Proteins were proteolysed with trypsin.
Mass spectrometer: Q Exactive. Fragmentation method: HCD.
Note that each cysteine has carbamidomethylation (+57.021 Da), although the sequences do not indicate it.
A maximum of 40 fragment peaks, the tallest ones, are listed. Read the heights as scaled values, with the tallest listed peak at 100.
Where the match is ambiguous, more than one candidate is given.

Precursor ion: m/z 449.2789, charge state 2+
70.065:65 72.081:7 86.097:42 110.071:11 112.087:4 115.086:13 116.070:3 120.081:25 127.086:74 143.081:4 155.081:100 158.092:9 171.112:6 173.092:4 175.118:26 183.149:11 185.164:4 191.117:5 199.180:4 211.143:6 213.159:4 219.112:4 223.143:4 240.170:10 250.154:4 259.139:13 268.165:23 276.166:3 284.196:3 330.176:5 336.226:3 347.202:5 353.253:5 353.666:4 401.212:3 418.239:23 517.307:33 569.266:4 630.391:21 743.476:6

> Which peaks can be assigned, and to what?
y(1) at 175.118 | y(2) at 276.166 | y(3) at 347.202 | y(4) at 418.239 | y(5) at 517.307 | y(6) at 630.391 | y(7) at 743.476 | b(2) at 155.081 | b(3) at 268.165 | y(1)-NH3 at 158.092 | y(2)-NH3 at 259.139 | y(3)-NH3 at 330.176 | y(4)-NH3 at 401.212 | b(3)-H2O at 250.154 | a(2) at 127.086 | a(3) at 240.170 | internal AA-CO at 115.086 | internal AA at 143.081 | internal VA at 171.112 | internal AT at 173.092 | internal PL-CO at 183.149 | internal LV-CO at 185.164 | internal PL at 211.143 | internal LV at 213.159 | internal LVA at 284.196 | Imm-P at 70.065 | Imm-V at 72.081 | Imm-L/I at 86.097 | Imm-R-NH3 at 112.087

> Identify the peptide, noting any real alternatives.
#1 GPLLVAATR: 99%

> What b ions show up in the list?
b2 and b3.